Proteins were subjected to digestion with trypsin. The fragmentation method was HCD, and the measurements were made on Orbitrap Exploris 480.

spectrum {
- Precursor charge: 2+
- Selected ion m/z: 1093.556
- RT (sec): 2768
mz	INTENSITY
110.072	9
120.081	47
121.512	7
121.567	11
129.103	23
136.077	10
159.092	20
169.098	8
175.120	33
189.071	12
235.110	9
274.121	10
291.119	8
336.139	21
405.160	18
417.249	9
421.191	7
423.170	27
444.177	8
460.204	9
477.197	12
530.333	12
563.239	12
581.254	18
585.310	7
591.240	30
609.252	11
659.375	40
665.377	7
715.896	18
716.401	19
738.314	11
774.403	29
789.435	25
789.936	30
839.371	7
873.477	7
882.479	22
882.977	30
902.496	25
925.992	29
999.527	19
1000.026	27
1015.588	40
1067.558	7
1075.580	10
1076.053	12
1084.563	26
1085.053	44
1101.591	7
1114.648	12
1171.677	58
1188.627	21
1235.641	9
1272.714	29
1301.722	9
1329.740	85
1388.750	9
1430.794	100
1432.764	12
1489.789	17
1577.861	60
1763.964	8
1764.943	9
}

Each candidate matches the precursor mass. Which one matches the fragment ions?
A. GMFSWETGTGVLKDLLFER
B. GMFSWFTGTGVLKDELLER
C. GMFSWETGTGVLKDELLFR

Option B: GMFSWFTGTGVLKDELLER.

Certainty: almost certain, 99%
Peak assignments:
| m/z | ion |
|---|---|
| 175.12 | y(1) |
| 417.25 | y(3) |
| 530.33 | y(4) |
| 659.38 | y(5) |
| 774.40 | y(6) |
| 902.50 | y(7) |
| 1015.59 | y(8) |
| 1114.65 | y(9) |
| 1171.68 | y(10) |
| 1272.71 | y(11) |
| 1329.74 | y(12) |
| 665.38 | y(12)++ |
| 1430.79 | y(13) |
| 715.90 | y(13)++ |
| 1577.86 | y(14) |
| 789.44 | y(14)++ |
| 882.48 | y(15)++ |
| 925.99 | y(16)++ |
| 999.53 | y(17)++ |
| 189.07 | b(2) |
| 336.14 | b(3) |
| 423.17 | b(4) |
| 609.25 | b(5) |
| 873.48 | y(15)-H2O++ |
| 405.16 | b(4)-H2O |
| 591.24 | b(5)-H2O |
| 738.31 | b(6)-H2O |
| 581.25 | a(5) |
| 1084.56 | parent-H2O++ |
| 1085.05 | parent-NH3++ |
| 235.11 | int. FS |
| 274.12 | int. SW |
| 421.19 | int. FSW |
| 120.08 | Imm-F |
| 159.09 | Imm-W |
| 716.40 | y(13)++ M+1 |
| 789.94 | y(14)++ M+1 |
| 882.98 | y(15)++ M+1 |
| 1000.03 | y(17)++ M+1 |